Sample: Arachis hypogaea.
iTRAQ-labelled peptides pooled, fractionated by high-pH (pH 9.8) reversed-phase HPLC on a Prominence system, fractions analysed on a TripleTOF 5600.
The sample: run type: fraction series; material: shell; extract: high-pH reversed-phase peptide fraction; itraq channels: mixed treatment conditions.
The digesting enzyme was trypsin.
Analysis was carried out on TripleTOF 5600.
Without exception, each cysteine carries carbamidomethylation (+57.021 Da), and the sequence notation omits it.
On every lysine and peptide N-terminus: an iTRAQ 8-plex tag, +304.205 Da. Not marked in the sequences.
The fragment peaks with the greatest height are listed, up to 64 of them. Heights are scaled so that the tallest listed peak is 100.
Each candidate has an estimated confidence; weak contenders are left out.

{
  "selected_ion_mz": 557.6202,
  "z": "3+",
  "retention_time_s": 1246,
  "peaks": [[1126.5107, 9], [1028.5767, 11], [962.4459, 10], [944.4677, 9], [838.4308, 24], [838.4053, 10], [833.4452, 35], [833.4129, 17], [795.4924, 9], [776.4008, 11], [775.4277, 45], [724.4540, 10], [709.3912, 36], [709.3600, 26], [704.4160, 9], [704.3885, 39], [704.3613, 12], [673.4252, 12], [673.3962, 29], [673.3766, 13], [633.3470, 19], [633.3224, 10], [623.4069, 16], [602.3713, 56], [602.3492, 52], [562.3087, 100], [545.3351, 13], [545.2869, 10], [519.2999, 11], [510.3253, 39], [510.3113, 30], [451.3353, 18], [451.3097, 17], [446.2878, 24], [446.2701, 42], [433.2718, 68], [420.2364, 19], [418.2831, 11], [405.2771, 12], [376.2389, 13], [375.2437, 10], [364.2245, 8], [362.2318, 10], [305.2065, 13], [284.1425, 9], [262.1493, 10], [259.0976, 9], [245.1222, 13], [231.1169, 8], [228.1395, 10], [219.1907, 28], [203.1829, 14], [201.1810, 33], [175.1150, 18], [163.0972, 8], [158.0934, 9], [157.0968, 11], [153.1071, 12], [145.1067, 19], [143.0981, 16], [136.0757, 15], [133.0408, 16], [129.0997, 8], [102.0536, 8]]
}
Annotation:
262.1493	y2 +SR
446.2701	y4 +AL
545.3351	y5 +V
602.3713	y6 +G
673.3962	y7 +A
833.4452	y8 +C
433.2718	b1 +Q
562.3087	b2 +E
709.3912	b3 +F
838.4308	b4 +E
1126.5107	b7 +CAG
158.0934	y1-NH3
245.1222	y2-NH3
944.4677	y9-H2O
545.2869	b2-NH3
405.2771	a1
102.0536	imm(E)
Sequence: QEFECAGVALSR 99%
Mods: only the fixed ones
Molecular formula: C64[13C]7H115N20[15N]O23S
Cleavages seen: 9 of 11
Residues the ladder does not order: A9-L10, S11-R12